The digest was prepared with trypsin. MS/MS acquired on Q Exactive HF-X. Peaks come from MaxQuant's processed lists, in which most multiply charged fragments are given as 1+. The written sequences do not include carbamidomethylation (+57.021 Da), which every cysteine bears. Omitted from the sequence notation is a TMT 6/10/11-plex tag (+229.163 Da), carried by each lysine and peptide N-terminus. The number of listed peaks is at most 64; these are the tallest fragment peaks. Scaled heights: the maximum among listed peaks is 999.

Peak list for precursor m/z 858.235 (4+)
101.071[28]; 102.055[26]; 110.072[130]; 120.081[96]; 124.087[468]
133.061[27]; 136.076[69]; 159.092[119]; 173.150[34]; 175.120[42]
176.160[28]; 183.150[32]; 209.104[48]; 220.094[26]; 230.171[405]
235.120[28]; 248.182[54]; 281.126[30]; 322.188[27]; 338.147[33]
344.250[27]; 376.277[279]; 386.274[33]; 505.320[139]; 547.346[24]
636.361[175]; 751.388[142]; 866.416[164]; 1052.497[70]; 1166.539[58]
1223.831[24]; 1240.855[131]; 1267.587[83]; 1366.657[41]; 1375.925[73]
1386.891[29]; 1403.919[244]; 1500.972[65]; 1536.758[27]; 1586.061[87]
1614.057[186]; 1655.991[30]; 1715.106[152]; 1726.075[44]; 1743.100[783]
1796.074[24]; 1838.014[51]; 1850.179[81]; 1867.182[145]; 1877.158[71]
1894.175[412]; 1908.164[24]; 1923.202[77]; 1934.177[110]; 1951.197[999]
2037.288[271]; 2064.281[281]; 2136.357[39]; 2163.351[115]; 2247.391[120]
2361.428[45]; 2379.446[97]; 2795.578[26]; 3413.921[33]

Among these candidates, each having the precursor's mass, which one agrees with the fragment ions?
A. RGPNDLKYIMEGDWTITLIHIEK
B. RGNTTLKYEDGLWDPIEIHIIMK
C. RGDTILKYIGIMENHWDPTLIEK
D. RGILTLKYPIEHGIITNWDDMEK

Select D (RGILTLKYPIEHGIITNWDDMEK).

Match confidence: 0.99
Ion assignments: 102.06 (immonium E), 110.07 (immonium H), 136.08 (immonium Y), 159.09 (immonium W), 230.17 (tag ion), 376.28 (y1), 386.27 (b1), 505.32 (y2), 636.36 (y3), 751.39 (y4), 866.42 (y5), 1052.50 (y6), 1166.54 (y7), 1223.83 (b7-NH3), 1240.86 (b7), 1267.59 (y8), 1375.93 (a8), 1386.89 (b8-NH3), 1403.92 (b8), 1500.97 (b9), 1586.06 (a10), 1614.06 (b10), 1715.11 (a11), 1726.08 (b11-NH3), 1743.10 (b11), 2163.35 (b15), 2361.43 (b17-NH3)